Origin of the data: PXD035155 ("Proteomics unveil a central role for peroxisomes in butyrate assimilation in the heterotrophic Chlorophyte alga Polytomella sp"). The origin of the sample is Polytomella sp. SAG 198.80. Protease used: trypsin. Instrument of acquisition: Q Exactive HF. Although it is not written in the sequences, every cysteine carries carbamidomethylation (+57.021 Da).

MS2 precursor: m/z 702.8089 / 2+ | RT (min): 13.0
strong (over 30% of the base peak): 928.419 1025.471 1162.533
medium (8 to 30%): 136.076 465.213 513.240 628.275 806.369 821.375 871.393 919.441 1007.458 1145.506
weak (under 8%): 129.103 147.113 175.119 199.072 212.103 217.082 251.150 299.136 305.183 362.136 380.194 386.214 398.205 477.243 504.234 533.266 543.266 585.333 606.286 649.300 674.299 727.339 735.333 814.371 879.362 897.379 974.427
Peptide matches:
* ESYPGGSVYCASK (prob. 99%)
Mods: only the fixed ones
Precursor error: +0.4 ppm
Matched intensity: 69%
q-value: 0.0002
Marked peaks:
y1: 147.113
y3: 305.183
y4: 465.213
y5: 628.275
y6: 727.339
y7: 814.371
y8: 871.393
y9: 928.419
y10: 1025.471
y10^2: 513.240
b2: 217.082
y1-H2O: 129.103
y10-H2O: 1007.458
y10-H2O^2: 504.234
b2-H2O: 199.072
b3-H2O: 362.136
PGG internal: 212.103
PGGS internal: 299.136
PGGSV internal: 398.205
immonium Y: 136.076